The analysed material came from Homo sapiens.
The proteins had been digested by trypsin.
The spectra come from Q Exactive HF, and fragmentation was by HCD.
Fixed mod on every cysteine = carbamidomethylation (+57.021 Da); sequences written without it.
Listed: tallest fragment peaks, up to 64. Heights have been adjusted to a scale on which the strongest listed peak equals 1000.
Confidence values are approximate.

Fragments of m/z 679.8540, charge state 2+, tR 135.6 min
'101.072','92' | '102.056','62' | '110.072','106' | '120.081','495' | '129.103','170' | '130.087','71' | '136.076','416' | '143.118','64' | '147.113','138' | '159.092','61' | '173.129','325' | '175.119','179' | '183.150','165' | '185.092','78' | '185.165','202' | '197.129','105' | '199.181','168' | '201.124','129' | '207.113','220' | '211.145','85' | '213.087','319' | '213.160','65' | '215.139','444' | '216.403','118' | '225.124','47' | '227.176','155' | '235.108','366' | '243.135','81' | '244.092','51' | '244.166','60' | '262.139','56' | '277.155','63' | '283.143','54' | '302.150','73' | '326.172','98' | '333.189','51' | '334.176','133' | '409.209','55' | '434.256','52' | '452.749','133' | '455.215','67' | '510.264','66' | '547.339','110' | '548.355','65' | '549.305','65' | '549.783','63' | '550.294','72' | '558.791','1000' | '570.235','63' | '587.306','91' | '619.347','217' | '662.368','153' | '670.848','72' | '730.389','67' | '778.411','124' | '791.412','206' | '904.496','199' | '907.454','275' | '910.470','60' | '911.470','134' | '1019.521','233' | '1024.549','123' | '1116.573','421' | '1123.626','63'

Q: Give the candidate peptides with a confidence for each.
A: ELPDLEDLMKR, 0.99

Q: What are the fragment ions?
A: 175.12 is y1, 434.26 is y3, 547.34 is y4, 662.37 is y5, 791.41 is y6, 904.50 is y7, 452.75 is y7 2+, 1019.52 is y8, 510.26 is y8 2+, 1116.57 is y9, 558.79 is y9 2+, 243.14 is b2, 455.22 is b4, 549.78 is y9-H2O 2+, 225.12 is b2-H2O, 550.29 is b5-H2O, 102.06 is a1, 215.14 is a2, 670.85 is precursor-H2O 2+, 183.15 is internal LP-CO, 185.09 is internal PD-CO, 211.15 is internal LP, 213.09 is internal PD, 326.17 is internal LPD
Probably mixed in: YAVLYQPLFDK (2+, m/z 678.87): 147.11 is y1, 235.11 is b2, 262.14 is y2, 334.18 is b3, 409.21 is y3, 619.35 is y5, 910.47 is y7